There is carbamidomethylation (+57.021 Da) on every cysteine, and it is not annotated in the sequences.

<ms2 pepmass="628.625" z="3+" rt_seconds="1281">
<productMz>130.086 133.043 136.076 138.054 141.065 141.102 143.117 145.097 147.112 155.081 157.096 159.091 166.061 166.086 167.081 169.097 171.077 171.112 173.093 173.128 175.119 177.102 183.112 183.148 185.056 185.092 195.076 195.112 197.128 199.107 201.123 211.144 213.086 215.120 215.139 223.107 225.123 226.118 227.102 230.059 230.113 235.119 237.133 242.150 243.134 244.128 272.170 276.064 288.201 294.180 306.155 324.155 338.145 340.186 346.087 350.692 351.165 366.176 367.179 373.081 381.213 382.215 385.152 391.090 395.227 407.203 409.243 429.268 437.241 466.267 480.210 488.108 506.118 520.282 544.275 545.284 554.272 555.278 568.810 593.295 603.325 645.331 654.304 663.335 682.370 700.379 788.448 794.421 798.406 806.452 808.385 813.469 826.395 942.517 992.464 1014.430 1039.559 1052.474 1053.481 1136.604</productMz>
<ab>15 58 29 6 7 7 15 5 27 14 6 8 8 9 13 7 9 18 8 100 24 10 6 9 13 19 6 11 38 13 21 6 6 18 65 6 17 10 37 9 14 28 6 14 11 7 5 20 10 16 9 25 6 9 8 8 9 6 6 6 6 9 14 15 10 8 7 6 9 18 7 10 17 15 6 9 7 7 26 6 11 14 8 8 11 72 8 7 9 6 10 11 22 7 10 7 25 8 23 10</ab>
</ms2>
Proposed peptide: ELCDDDPPEIPHATFK (high)
Monoisotopic mass: 1882.8407 Da
Explained intensity: 40%
Backbone bonds with an ion: 11 of 15
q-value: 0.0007
From protein: Interleukin-2 receptor subunit alpha (IL2RA, P01589)
Observed mass: 1882.853 Da
Termini: one end was not made by the enzyme
Interpreted peaks: {"y6": 700.379, "a2": 215.139, "imm. C(cam)": 133.043, "y1": 147.112, "y10++": 568.810, "PPE internal": 324.155, "y9": 1039.559, "y4": 466.267, "CDDD internal": 506.118, "b2-H2O": 225.123, "y2": 294.180, "CDD internal": 391.090, "y9++": 520.282, "y1-NH3": 130.086, "PEIPHA internal": 645.331, "b3-H2O": 385.152, "y6-H2O": 682.370, "y5": 603.325, "y7": 813.469, "b2": 243.134, "y10": 1136.604, "y3": 395.227, "PEI internal": 340.186, "PPEI internal": 437.241, "PHA internal": 306.155, "y6++": 350.692, "DDD internal": 346.087, "PHAT internal": 407.203, "y8": 942.517, "PHATF internal": 554.272}

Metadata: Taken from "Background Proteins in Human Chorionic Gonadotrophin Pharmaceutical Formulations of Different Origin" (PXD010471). The sample under study is from Homo sapiens. Proteolytic enzyme: trypsin. Fragmentation was carried out by HCD, with Q Exactive as the instrument.